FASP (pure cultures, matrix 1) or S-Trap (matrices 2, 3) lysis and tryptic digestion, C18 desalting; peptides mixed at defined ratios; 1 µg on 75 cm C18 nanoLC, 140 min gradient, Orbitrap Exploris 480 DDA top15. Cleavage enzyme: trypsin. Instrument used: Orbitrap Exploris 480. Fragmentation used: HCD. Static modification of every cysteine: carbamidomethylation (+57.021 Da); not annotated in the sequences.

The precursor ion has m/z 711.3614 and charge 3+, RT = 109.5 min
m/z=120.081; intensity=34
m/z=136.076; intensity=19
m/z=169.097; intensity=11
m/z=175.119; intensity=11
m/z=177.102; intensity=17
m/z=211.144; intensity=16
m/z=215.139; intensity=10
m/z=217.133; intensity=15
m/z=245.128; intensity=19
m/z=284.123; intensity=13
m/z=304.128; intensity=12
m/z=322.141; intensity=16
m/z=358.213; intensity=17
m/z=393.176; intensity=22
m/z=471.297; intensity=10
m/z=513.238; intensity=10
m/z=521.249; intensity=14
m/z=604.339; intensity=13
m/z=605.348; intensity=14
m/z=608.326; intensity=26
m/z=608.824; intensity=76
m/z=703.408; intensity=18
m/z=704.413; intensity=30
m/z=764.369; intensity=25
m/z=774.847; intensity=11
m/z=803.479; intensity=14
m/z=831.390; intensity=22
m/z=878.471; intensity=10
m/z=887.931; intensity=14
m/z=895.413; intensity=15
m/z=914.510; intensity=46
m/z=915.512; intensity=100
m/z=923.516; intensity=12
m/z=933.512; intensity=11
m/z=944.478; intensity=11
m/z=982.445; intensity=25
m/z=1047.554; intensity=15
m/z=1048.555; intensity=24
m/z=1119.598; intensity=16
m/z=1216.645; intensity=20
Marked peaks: y1+ 175.12; y5+ 521.25; y8+ 764.37; y9+ 895.41; y10+ 982.45; y16++ 774.85; y17++ 831.39; y18++ 887.93; y19++ 944.48; b2+ 245.13; b3+ 358.21; b4+ 471.30; a2+ 217.13; imm F 120.08
Best hit: FPLILGGDHSLSMGSVSGMAR - very likely, 90%
Mods: none | Monoisotopic mass: 2131.0554 Da | Precursor error: +3.3 ppm | Cleavages seen: 9 of 20 | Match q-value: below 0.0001 | Neutral mass: 2131.062 Da